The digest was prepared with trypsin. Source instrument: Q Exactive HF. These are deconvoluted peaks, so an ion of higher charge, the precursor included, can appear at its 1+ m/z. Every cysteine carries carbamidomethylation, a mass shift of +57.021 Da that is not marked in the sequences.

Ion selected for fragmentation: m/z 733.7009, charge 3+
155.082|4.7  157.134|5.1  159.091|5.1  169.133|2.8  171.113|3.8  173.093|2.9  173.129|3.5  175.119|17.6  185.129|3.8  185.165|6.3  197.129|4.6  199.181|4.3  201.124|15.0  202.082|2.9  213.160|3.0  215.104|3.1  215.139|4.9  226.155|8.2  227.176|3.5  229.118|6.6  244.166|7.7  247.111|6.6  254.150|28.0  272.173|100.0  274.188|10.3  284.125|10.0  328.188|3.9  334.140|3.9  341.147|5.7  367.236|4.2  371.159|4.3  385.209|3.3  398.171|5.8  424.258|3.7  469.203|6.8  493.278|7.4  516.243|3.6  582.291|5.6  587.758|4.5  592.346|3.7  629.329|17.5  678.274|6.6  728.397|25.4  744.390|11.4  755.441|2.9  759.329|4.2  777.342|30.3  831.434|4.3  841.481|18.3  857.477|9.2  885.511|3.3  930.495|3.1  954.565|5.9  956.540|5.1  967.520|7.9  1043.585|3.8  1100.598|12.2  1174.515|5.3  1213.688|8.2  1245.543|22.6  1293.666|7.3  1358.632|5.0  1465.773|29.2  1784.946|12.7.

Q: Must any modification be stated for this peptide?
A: No, nothing to report.

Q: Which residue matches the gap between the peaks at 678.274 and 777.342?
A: A residue mass of 99.068, that of valine (V), matches the observed gap of 99.068.

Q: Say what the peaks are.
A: 175.119 is y1 +R | 272.173 is y2 +P | 516.243 is y4 +ED | 629.329 is y5 +L | 728.397 is y6 +V | 841.481 is y7 +L | 954.565 is y8 +L | 371.159 is b4 | 678.274 is b7 +SGY | 777.342 is b8 +V | 1174.515 is b13 | 1245.543 is b14 +A | 1358.632 is b15 +L | 759.329 is b8-H2O | 155.082 is internal PG | 157.134 is internal AL-CO | 169.133 is internal VP-CO | 185.129 is internal AL | 185.165 is internal LV-CO | 197.129 is internal VP | 199.181 is internal LL-CO | 213.160 is internal LV | 227.176 is internal LL | 254.150 is internal VPG | 284.125 is internal PDA | 341.147 is internal PGEG | 398.171 is internal PGEGG | 469.203 is internal PGEGGA

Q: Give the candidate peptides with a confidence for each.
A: SPDASGYVPGEGGALLVLEDPR
Reliability: near certain, 99%